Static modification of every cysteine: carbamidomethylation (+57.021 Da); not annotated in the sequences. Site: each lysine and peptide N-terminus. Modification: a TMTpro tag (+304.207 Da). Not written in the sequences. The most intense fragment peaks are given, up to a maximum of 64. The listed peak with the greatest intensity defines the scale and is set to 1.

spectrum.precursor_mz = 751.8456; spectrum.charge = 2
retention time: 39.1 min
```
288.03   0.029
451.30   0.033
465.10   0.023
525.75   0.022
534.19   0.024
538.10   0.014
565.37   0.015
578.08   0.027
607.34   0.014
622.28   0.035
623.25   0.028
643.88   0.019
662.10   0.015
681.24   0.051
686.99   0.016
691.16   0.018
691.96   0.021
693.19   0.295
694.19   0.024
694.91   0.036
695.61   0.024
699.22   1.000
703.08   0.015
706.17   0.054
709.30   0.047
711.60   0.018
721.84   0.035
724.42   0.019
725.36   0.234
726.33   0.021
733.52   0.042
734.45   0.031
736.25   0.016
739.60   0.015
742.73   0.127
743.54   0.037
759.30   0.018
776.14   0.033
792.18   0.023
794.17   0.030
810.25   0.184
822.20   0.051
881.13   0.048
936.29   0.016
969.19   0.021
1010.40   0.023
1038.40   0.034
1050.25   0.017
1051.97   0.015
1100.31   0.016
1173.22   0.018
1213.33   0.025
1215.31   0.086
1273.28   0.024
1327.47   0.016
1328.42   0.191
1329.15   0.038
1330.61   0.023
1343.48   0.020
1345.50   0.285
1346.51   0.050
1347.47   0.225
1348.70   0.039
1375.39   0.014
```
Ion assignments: y5 681.24; y6 810.25; y8 1038.40; b1 465.10; b2 578.08; b3 693.19; b4 822.20; b5 936.29; b7 1213.33; b8 1328.42; y6-H2O 792.18; precursor-H2O++ 742.73; b3 isotope 694.19
Assignment: CLDENNYDR
How sure: 99%
PTMs: only the fixed ones
Error: -1.7 ppm
Bond coverage: 7 of 8
Protein's organism: Homo sapiens
Measured neutral mass: 1501.677 Da
Residues the ladder does not order: N6-Y7

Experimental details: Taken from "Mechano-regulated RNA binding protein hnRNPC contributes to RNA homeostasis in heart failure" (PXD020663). Organism of origin: Homo sapiens. The proteins were cleaved with trypsin. The instrument in this experiment was Orbitrap Fusion Lumos; ions were fragmented by CID. MS2 resolution: low (0.5 m/z tolerance).